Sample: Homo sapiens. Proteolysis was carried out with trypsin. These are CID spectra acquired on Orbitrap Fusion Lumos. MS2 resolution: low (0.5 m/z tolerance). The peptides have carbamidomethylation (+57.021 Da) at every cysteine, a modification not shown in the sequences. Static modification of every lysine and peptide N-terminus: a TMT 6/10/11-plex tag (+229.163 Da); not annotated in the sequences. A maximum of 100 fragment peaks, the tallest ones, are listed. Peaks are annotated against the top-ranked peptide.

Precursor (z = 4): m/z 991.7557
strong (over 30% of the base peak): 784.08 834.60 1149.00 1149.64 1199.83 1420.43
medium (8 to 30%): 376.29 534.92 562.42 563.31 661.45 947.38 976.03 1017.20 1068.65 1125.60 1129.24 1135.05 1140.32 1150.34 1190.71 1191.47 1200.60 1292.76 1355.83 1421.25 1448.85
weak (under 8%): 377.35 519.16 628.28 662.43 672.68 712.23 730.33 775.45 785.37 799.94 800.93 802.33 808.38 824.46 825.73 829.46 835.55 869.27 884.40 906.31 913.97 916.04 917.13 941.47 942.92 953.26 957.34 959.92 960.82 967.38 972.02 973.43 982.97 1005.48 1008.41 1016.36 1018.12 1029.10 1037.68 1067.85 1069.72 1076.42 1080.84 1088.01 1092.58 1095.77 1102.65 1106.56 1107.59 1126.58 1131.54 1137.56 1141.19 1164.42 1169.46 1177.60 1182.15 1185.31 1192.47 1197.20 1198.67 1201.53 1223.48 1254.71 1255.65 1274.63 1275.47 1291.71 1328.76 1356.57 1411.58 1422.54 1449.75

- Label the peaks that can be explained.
  376.29 (y1), 377.35 (y1 M+1), 534.92 (y7^2), 562.42 (y3), 661.45 (y4), 662.43 (y4 M+1), 784.08 (y12^2), 824.46 (b6), 834.60 (y13^2), 1017.20 (b18^2), 1037.68 (b8), 1068.65 (y7), 1069.72 (y7 M+1), 1125.60 (y8), 1126.58 (y8 M+1), 1135.05 (y18^2), 1140.32 (b20-H2O^2), 1149.00 (b20^2), 1190.71 (b21-H2O^2), 1199.83 (b21^2), 1254.71 (y9), 1255.65 (y9 M+1), 1355.83 (b24^2), 1420.43 (b25^2), 1448.85 (b26^2)

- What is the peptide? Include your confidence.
  GLVEPVNVVDNGDGTHTVTYTPSQEGPYM(ox)VSVK [99%]

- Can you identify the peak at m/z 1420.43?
  What appears at m/z 1420.43 is b25^2, namely the first 25 residues (GLVEPVNVVDNGDGTHTVTYTPSQE), charge 2+.

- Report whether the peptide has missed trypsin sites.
  None were missed.

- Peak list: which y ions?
  y1, y3, y4, y7, y8, y9, y12, y13 and y18.